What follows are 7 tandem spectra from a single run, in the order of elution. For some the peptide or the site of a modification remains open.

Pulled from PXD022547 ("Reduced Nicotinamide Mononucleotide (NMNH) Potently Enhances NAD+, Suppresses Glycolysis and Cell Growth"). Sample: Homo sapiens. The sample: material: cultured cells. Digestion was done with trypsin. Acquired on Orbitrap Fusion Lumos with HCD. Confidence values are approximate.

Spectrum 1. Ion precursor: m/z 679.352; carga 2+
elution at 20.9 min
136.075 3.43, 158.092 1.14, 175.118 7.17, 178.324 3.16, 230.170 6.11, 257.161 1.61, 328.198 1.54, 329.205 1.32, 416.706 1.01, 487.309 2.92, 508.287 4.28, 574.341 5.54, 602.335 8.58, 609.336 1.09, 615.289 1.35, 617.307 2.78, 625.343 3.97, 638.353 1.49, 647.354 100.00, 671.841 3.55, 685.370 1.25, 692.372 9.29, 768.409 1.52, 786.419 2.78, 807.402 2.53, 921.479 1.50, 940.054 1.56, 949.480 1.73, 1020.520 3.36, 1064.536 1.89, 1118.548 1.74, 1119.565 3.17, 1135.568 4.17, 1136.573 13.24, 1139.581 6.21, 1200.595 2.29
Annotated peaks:
  175.118 y(1)
  508.287 y(4)
  609.336 y(5)
  487.309 b(2)
  602.335 b(3)
  158.092 y(1)-17
  257.161 y(2)-17
  328.198 y(3)-17
  692.372 y(6)-64
  807.402 y(7)-64
  685.370 b(4)-64
  786.419 b(5)-64
  416.706 b(5)-18^2
  949.480 b(6)-64
  1020.520 b(7)-64
  574.341 a(3)
  647.354 precursor-64^2
  136.075 imm. Y
  230.170 whole tag
Ranked matches:
1) K[TMT6plex]EDM[Oxidation]TYAVR [50%]
2) [TMT6plex]-KEDM[Oxidation]TYAVR [35%]
The fragments leave the site open.
Precursor neutral mass: 1356.689 Da

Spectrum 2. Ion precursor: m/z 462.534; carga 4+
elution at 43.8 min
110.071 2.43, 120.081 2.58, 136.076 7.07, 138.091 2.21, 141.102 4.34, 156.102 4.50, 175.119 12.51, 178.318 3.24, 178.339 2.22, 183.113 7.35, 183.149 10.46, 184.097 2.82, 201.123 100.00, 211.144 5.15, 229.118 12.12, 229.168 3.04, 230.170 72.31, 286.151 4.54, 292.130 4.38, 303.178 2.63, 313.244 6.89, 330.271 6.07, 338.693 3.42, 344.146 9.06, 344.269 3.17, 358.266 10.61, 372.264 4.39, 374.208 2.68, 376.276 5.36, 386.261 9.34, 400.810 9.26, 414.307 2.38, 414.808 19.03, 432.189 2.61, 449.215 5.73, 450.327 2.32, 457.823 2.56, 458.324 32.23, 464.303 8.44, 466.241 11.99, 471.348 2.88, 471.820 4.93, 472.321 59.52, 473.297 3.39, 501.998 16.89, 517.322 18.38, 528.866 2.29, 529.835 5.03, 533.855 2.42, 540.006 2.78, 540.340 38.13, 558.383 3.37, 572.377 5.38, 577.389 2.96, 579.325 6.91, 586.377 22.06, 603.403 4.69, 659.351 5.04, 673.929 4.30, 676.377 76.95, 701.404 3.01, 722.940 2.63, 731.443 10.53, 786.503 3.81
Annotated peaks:
  175.119 y(1)
  303.178 y(2)
  466.241 y(3)
  579.325 y(4)
  676.377 y(5)
  338.693 y(5)^2
  517.322 y(6)^2
  464.303 y(7)^3
  501.998 y(8)^3
  540.340 y(9)^3
  229.118 b(2)
  344.146 b(3)
  586.377 b(6)^2
  286.151 y(2)-17
  449.215 y(3)-17
  659.351 y(5)-17
  201.123 a(2)
  183.149 internal PI-28
  211.144 internal PI
  292.130 internal YQ
  374.208 internal PIY
  471.348 internal LK[TMT6plex]
  136.076 imm. Y
  230.170 whole tag
Ranked matches:
1) DLDLK[TMT6plex]K[TMT6plex]PIYQR [99%]
Modifications: a TMT 6/10/11-plex tag on K5 and a TMT 6/10/11-plex tag on K6 | Formula: C79[13C]8H145N19[15N]2O22 | Matched intensity: 63% | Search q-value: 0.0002 | Precursor neutral mass: 1846.107 Da

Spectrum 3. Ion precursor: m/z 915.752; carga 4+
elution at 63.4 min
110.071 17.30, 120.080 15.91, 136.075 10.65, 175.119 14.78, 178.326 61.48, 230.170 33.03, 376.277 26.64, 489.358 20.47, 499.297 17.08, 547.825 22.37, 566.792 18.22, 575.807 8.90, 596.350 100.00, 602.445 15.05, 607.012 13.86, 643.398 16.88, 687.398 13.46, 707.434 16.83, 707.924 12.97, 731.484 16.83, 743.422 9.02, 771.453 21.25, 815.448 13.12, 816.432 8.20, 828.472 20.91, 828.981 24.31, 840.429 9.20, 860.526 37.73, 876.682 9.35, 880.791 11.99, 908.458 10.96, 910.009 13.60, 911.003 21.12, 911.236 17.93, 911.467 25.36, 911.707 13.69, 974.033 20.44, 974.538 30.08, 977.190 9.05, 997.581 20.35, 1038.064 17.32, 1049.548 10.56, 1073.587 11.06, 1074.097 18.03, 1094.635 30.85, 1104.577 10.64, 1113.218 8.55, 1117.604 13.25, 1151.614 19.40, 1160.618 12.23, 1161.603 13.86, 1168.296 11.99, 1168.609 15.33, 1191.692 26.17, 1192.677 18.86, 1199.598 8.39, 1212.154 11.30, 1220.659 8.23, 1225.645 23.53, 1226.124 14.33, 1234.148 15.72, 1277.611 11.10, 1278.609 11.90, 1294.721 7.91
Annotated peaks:
  376.277 y(1)
  489.358 y(2)
  602.445 y(3)
  731.484 y(4)
  860.526 y(5)
  997.581 y(6)
  499.297 y(6)^2
  1094.635 y(7)
  547.825 y(7)^2
  1191.692 y(8)
  596.350 y(8)^2
  687.398 b(4)
  815.448 b(5)
  643.398 b(7)^2
  707.434 b(8)^2
  771.453 b(9)^2
  828.472 b(10)^2
  910.009 b(11)^2
  974.033 b(12)^2
  1038.064 b(13)^2
  1073.587 b(14)^2
  1160.618 b(16)^2
  1234.148 b(17)^2
  1151.614 b(16)-18^2
  1225.645 b(17)-17^2
  911.003 precursor-17^4
  110.071 imm. H
  120.080 imm. F
  136.075 imm. Y
  230.170 whole tag
  828.981 b(10)^2+i
  974.538 b(12)^2+i
  1074.097 b(14)^2+i
Ranked matches:
1) [TMT6plex]-SQIEQLK[TMT6plex]QQNYQQASSFPPHEELLK[TMT6plex] with an M+2 precursor [99%]
Modifications: a TMT 6/10/11-plex tag on the N-terminus, a TMT 6/10/11-plex tag on K7 and a TMT 6/10/11-plex tag on K25 | Formula: C155[13C]12H264N39[15N]3O49 | Matched intensity: 63% | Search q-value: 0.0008 | Precursor neutral mass: 3658.979 Da (M+2 peak)

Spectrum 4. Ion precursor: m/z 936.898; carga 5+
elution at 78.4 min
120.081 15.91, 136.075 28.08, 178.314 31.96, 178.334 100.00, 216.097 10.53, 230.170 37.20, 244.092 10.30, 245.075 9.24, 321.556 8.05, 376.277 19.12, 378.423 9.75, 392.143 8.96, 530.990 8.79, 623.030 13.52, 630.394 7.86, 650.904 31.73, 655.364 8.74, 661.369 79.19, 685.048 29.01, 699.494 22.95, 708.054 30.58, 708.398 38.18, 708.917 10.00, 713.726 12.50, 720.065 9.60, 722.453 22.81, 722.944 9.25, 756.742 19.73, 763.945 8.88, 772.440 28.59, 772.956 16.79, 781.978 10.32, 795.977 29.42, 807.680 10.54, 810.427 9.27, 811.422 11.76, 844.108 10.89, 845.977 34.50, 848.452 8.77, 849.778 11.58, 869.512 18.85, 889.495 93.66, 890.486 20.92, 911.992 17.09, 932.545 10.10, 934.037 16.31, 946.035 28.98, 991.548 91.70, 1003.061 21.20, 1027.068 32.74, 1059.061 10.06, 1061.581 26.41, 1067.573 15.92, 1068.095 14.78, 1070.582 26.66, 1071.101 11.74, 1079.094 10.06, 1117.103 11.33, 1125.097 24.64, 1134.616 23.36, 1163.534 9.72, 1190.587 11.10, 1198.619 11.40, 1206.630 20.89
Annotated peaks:
  376.277 y(1)
  699.494 y(4)
  650.904 y(9)^2
  772.440 y(11)^2
  845.977 y(12)^2
  889.495 y(13)^2
  946.035 y(14)^2
  1003.061 y(15)^2
  1067.573 y(16)^2
  1125.097 y(17)^2
  1206.630 y(18)^2
  722.453 b(8)^2
  795.977 b(9)^2
  530.990 b(9)^3
  869.512 b(10)^2
  934.037 b(11)^2
  623.030 b(11)^3
  991.548 b(12)^2
  661.369 b(12)^3
  1027.068 b(13)^2
  685.048 b(13)^3
  1070.582 b(14)^2
  1134.616 b(15)^2
  756.742 b(15)^3
  1059.061 y(16)-17^2
  1061.581 b(14)-18^2
  216.097 internal SQ
  244.092 internal EN
  245.075 internal ED
  392.143 internal FED
  120.081 imm. F
  136.075 imm. Y
  230.170 whole tag
Ranked matches:
1) [TMT6plex]-K[TMT6plex]K[TMT6plex]GQEAGGFFEDASQYDENLSFQDMNLSRPLLK[TMT6plex] with an M+1 precursor [99%]
Modifications: a TMT 6/10/11-plex tag on the N-terminus, a TMT 6/10/11-plex tag on K1, a TMT 6/10/11-plex tag on K2 and a TMT 6/10/11-plex tag on K33 | Formula: C197[13C]16H332N48[15N]4O63S | Matched intensity: 64% | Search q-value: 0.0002 | Precursor neutral mass: 4679.454 Da (M+1 peak)

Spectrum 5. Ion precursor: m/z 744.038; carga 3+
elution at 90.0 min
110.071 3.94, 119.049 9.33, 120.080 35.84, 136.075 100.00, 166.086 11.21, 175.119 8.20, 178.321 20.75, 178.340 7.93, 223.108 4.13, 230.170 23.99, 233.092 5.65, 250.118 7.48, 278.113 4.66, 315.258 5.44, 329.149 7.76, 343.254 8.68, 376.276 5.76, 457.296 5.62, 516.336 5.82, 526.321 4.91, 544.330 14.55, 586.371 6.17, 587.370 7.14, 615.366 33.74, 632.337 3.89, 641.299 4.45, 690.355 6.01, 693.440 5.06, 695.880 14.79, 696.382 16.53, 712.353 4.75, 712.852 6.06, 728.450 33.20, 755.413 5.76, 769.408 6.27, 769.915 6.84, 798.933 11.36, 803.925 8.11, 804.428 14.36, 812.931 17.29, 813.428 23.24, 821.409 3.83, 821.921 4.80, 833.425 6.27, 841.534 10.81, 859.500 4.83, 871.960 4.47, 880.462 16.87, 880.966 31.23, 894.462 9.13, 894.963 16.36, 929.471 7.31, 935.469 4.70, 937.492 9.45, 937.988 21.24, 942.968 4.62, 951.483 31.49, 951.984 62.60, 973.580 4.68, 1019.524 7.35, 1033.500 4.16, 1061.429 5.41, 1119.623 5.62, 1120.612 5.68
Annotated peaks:
  166.086 y(1)
  329.149 y(2)
  343.254 b(1)
  457.296 b(2)
  544.330 b(3)
  615.366 b(4)
  728.450 b(5)
  841.534 b(6)
  1119.623 b(8)
  695.880 b(10)^2
  769.408 b(11)^2
  812.931 b(12)^2
  894.462 b(13)^2
  951.483 b(14)^2
  526.321 b(3)-18
  803.925 b(12)-18^2
  942.968 b(14)-17^2
  315.258 a(1)
  516.336 a(3)
  587.370 a(4)
  250.118 internal YN-28
  278.113 internal YN
  120.080 imm. F
  136.075 imm. Y
  230.170 whole tag
  696.382 b(10)^2+i
  769.915 b(11)^2+i
  804.428 b(12)-18^2+i
  813.428 b(12)^2+i
  894.963 b(13)^2+i
  951.984 b(14)^2+i
Ranked matches:
1) [TMT6plex]-LNSAIIYDRDFSYNYF [99%]
Modifications: a TMT 6/10/11-plex tag on the N-terminus | Formula: C102[13C]4H149N22[15N]O30 | Matched intensity: 68% | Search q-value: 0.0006 | Precursor neutral mass: 2229.092 Da | Cleavage: one end was not made by the enzyme

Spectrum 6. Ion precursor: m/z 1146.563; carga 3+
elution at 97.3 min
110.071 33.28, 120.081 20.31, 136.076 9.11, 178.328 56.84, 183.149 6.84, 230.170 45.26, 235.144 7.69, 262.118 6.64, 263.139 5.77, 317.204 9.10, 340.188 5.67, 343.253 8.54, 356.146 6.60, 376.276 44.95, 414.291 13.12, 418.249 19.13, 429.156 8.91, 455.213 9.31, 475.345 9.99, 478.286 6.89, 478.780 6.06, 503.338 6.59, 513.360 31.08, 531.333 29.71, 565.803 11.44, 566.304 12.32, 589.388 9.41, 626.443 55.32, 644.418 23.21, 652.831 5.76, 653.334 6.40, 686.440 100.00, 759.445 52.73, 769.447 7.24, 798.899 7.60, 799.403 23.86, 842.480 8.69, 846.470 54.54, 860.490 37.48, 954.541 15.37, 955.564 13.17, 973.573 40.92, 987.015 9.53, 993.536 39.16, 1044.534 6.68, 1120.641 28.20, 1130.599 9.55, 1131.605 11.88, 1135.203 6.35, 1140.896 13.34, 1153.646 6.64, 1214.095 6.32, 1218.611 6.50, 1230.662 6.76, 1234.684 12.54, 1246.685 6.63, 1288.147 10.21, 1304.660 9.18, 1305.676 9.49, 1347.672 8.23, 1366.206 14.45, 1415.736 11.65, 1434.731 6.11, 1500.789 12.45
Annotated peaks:
  376.276 y(1)
  475.345 y(2)
  589.388 y(3)
  686.440 y(4)
  846.470 y(5)
  993.536 y(6)
  1130.599 y(7)
  565.803 y(7)^2
  1304.660 y(9)
  652.831 y(9)^2
  317.204 b(1)
  418.249 b(2)
  531.333 b(3)
  644.418 b(4)
  759.445 b(5)
  860.490 b(6)
  973.573 b(7)
  1120.641 b(8)
  1234.684 b(9)
  842.480 b(6)-18
  955.564 b(7)-18
  503.338 a(3)
  262.118 internal FN
  110.071 imm. H
  120.081 imm. F
  136.076 imm. Y
  230.170 whole tag
  566.304 y(7)^2+i
  653.334 y(9)^2+i
  1131.605 y(7)+i
Ranked matches:
1) [TMT6plex]-STLIDTLFNTNFEDYESSHFC[Carbamidomethyl]PNVK[TMT6plex] with an M+1 precursor [98%]
Modifications: a TMT 6/10/11-plex tag on the N-terminus, carbamidomethylation on C21 and a TMT 6/10/11-plex tag on K25 | Formula: C148[13C]8H232N34[15N]2O49S | Matched intensity: 63% | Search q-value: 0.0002 | Precursor neutral mass: 3436.667 Da (M+1 peak)

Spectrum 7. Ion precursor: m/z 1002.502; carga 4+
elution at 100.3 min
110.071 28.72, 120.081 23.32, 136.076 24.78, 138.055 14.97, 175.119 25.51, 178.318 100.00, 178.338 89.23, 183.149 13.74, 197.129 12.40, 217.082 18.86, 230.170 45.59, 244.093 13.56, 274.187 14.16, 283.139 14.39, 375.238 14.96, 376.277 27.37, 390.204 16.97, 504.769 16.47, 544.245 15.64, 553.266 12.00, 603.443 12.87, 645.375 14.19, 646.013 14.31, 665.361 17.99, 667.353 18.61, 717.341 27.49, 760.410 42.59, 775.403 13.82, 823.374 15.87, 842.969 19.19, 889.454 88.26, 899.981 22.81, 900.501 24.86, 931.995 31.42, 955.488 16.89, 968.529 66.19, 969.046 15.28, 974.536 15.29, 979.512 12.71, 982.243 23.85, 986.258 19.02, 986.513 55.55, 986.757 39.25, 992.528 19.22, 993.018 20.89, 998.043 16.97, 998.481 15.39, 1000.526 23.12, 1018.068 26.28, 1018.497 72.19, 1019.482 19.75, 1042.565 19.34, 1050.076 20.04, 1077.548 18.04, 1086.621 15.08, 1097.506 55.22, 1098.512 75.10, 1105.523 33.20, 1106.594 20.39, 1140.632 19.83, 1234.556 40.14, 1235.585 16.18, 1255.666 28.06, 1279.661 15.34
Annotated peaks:
  175.119 y(1)
  274.187 y(2)
  375.238 y(3)
  931.995 y(14)^2
  1000.526 y(15)^2
  667.353 y(15)^3
  1050.076 y(16)^2
  1106.594 y(17)^2
  645.375 b(4)
  760.410 b(5)
  889.454 b(6)
  1018.497 b(7)
  1105.523 b(8)
  1234.556 b(9)
  968.529 y(15)-64^2
  1018.068 y(16)-64^2
  986.258 precursor-64^4
  110.071 imm. H
  230.170 whole tag
  986.513 precursor-64^4+i
  986.757 precursor-64^4+2i
Ranked matches:
1) [TMT6plex]-TNISDEESEQATEMLVHNAQNLM[Oxidation]QSVK[TMT6plex]ETVR with an M+1 precursor [85%]
Modifications: a TMT 6/10/11-plex tag on the N-terminus, oxidation on M23 and a TMT 6/10/11-plex tag on K27 | Formula: C160[13C]8H279N45[15N]2O61S2 | Matched intensity: 42% | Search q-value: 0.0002 | Precursor neutral mass: 4005.979 Da (M+1 peak)